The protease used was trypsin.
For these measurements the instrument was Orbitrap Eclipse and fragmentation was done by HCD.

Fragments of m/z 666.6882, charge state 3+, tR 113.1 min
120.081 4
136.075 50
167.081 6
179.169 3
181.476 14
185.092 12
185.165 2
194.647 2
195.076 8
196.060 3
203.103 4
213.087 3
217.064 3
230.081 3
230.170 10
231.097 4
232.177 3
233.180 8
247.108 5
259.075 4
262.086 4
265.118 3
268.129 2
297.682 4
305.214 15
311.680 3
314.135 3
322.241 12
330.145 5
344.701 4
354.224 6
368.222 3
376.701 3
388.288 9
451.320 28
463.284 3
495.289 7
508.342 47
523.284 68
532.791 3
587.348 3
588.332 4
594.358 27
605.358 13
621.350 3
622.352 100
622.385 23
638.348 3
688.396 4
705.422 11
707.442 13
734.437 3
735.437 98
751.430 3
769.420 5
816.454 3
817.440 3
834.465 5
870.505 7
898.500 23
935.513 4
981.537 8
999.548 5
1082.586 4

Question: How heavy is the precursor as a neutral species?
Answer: 1997.043 Da = 3 × (m/z − 1.00728).

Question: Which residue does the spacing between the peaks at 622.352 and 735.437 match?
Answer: For a gap of 113.085, the match is leucine or isoleucine (L/I), with residue mass 113.084.

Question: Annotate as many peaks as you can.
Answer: 622.352 [b2] | 735.437 [b3] | 523.284 [b1] | 136.075 [Y immonium] | 508.342 [y2] | 451.320 [y1] | 594.358 [a2] | 898.500 [b4] | 622.385 [y3] | 305.214 [cleaved tag] | 605.358 [y3-NH3] | 707.442 [a3] | 185.092 [TT-H2O internal] | 705.422 [y4-CH4SO] | 981.537 [b5-H2O] | 495.289 [a1] | 870.505 [a4] | 999.548 [b5] | 247.108 [YT-H2O internal] | 769.420 [y4] | 834.465 [y5-CH4SO] | 203.103 [TT internal] | 262.086 [M[Oxidation]N internal] | 231.097 [TE internal] | 935.513 [y6-CH4SO] | 1082.586 [b6-H2O] | 376.701 [y4-NH3²⁺] | 213.087 [TE-H2O internal] | 265.118 [YT internal]

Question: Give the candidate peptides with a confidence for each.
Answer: [TMTpro]-W[Dioxidation]VIYTTEM[Oxidation]NGK[TMTpro]
P(correct): 90%